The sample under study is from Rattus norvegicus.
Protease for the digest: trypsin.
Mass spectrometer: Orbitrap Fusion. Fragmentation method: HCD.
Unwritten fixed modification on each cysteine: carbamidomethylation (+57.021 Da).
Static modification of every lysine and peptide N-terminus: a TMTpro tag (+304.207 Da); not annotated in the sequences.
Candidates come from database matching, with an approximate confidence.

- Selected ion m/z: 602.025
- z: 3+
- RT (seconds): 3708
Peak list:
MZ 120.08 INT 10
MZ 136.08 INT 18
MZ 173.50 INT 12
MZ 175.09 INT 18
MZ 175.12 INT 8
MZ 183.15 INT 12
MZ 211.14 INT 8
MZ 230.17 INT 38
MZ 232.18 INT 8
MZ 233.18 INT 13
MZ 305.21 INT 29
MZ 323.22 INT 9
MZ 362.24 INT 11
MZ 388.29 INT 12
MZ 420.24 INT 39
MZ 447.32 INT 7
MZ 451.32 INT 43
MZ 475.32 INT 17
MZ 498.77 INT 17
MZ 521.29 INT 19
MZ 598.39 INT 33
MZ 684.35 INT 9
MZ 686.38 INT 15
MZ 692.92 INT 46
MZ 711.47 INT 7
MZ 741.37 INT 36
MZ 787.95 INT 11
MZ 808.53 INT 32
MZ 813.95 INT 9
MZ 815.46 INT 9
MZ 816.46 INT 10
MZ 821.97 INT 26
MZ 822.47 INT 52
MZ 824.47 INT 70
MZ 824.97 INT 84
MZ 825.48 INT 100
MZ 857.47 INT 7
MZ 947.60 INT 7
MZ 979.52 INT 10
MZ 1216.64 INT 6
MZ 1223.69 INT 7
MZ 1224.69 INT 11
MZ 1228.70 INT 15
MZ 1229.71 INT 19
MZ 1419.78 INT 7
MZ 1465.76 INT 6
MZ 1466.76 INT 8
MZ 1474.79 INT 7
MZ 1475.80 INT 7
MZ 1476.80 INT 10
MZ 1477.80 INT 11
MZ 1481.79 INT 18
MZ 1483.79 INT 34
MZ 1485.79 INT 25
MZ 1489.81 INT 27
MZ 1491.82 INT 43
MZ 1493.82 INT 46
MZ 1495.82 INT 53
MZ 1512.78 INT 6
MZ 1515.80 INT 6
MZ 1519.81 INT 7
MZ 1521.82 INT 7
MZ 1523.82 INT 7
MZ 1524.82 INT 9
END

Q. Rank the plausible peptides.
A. DTYGVRPLFK, probability 99%

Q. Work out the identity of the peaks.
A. 451.32: y1, 598.39: y2, 711.47: y3, 808.53: y4, 692.92: y9^2, 420.24: b1, 521.29: b2, 684.35: b3, 741.37: b4, 498.77: b6^2, 947.60: y5-NH3, 979.52: b6-NH3, 120.08: imm. F, 136.08: imm. Y, 305.21: cleaved tag

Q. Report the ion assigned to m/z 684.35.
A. For m/z 684.35, the assignment is b3: the first 3 residues (DTY), charge 1+.

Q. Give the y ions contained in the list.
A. y1, y2, y3, y4 and y9.

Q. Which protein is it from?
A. Asparagine synthetase [glutamine-hydrolyzing] (Asns, P49088), residues 138 to 147.

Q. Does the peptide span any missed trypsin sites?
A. None present.